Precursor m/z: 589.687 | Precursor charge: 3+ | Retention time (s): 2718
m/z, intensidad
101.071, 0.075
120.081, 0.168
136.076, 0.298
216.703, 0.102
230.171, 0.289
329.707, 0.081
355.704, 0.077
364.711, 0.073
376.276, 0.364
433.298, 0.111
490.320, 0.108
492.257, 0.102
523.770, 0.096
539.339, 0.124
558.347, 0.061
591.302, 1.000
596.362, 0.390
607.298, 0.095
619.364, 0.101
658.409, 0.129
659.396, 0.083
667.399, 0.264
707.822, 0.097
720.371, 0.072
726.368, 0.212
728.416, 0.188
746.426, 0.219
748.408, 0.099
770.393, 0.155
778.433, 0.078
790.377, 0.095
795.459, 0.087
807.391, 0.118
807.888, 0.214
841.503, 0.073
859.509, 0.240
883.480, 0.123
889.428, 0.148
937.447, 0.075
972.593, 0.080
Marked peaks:
  376.276 y1 +K(+229.16)
  539.339 y2 +Y
  596.362 y3 +G
  667.399 y4 +A
  795.459 y5 +Q
  558.347 b3 +(+229.16)-QTV
  659.396 b4 +T
  746.426 b5 +S
  859.509 b6 +L
  972.593 b7 +L
  778.433 y5-NH3
  728.416 b5-H2O
  841.503 b6-H2O
  101.071 immonium Q
  136.076 immonium Y
  230.171 whole tag
Leading candidate: (+229.16)-QTVTSLLQAGYK(+229.16) - firm
Mods: a TMT 6/10/11-plex tag on the N-terminus and a TMT 6/10/11-plex tag on K12
Elemental formula: C74[13C]8H137N17[15N]2O23
Calculated mass: 1766.0344 Da
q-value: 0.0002
Measured neutral mass: 1766.039 Da
Order taken from the database: Q1-V3

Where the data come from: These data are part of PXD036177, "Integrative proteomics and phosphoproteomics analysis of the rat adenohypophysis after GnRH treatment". Species sampled: Rattus norvegicus. Sample conditions: material: adenohypophysis; multiplexed conditions: negative control and GnRH (gonadorelin) treated. Proteolysis was carried out with trypsin. Acquisition: HCD on Q Exactive HF.